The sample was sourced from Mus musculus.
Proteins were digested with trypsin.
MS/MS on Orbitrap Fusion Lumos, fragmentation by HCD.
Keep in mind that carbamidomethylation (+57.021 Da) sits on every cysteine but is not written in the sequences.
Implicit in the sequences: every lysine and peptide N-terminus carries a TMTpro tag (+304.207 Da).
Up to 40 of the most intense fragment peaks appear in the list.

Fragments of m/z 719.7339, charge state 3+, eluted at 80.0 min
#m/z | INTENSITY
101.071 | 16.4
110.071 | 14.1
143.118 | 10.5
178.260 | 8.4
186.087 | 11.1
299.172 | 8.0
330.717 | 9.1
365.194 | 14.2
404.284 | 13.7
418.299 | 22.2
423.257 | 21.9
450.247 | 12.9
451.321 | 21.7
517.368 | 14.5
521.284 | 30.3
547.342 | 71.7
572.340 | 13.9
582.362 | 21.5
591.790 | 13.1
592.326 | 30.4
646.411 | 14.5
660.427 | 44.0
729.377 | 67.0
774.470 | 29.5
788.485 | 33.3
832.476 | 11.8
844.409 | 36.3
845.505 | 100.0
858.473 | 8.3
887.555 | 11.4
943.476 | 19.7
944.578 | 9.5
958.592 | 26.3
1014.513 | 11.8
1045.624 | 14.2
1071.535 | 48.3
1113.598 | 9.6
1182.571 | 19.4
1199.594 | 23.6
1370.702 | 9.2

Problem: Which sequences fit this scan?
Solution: LELQGIQGAVDHAAAFGR (confident)

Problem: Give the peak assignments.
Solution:
450.25 y4
521.28 y5 +A
592.33 y6 +A
729.38 y7 +H
365.19 y7 2+
844.41 y8 +D
943.48 y9 +V
1014.51 y10 +A
1071.54 y11 +G
1199.59 y12 +Q
418.30 b1 +L
547.34 b2 +E
660.43 b3 +L
788.49 b4 +Q
845.51 b5 +G
958.59 b6 +I
1182.57 y12-NH3
591.79 y12-NH3 2+
186.09 internal-QG
299.17 internal-LQG
101.07 imm Q
110.07 imm H